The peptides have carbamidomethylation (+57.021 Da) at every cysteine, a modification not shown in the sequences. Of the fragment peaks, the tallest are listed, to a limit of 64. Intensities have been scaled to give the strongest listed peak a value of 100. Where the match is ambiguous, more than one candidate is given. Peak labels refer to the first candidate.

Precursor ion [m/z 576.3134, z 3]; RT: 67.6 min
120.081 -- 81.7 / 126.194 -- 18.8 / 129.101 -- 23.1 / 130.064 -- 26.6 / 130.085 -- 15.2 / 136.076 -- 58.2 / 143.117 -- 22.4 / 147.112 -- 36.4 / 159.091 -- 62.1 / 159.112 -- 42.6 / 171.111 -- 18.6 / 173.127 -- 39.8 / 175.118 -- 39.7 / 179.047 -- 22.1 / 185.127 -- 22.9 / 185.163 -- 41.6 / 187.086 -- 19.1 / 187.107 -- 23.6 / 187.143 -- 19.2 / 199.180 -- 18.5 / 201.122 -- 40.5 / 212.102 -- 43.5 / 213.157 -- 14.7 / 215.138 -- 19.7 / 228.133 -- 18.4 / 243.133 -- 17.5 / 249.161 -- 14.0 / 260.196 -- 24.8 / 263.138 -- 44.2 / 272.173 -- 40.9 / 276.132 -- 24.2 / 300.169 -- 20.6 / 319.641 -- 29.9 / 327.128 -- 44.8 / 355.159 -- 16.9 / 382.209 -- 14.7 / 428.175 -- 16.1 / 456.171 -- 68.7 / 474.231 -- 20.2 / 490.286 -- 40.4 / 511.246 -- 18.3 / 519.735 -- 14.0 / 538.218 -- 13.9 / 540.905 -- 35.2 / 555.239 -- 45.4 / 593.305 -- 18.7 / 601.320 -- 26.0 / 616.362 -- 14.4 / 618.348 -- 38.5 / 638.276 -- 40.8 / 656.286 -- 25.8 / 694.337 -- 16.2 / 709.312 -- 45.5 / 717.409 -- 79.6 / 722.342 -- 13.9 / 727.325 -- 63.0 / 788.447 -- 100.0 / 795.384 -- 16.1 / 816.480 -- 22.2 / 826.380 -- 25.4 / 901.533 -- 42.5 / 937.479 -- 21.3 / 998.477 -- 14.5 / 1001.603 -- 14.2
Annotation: 147.11: y1; 260.20: y2; 490.29: y4; 618.35: y5; 717.41: y6; 788.45: y7; 901.53: y8; 212.10: b2; 327.13: b3; 456.17: b4; 555.24: b5; 656.29: b6; 727.33: b7; 826.38: b8; 129.10: y1-H2O; 130.09: y1-NH3; 601.32: y5-NH3; 538.22: b5-NH3; 638.28: b6-H2O; 709.31: b7-H2O; 428.18: a4; 143.12: AV-CO internal; 171.11: AV internal; 173.13: VT-CO internal; 185.13: LA internal; 185.16: VL-CO internal; 201.12: VT internal; 213.16: VL internal; 215.14: EL-CO internal; 228.13: VQ internal; 243.13: EL internal
Proposed peptides:
* PNDEVTAVLAVQTELK	very high
PTMs: none
Monoisotopic mass: 1725.9149 Da
Precursor error: +2.0 ppm
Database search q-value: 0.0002
Source protein: Prolactin-inducible protein (PIP, P12273)
Position in protein: 48-63
Protein's organism: Homo sapiens
Measured neutral mass: 1725.918 Da
Order taken from the database: P1-N2, T13-E14

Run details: The origin of the sample is Homo sapiens. Salivary proteins methanol/chloroform precipitated, FASP trypsin digestion, C18 desalting; nanoLC C18 (60 min 6-40% acetonitrile gradient) on Q Exactive Orbitrap, top-10 data-dependent acquisition, positive mode. Digestion: trypsin. Acquisition: HCD on Q Exactive.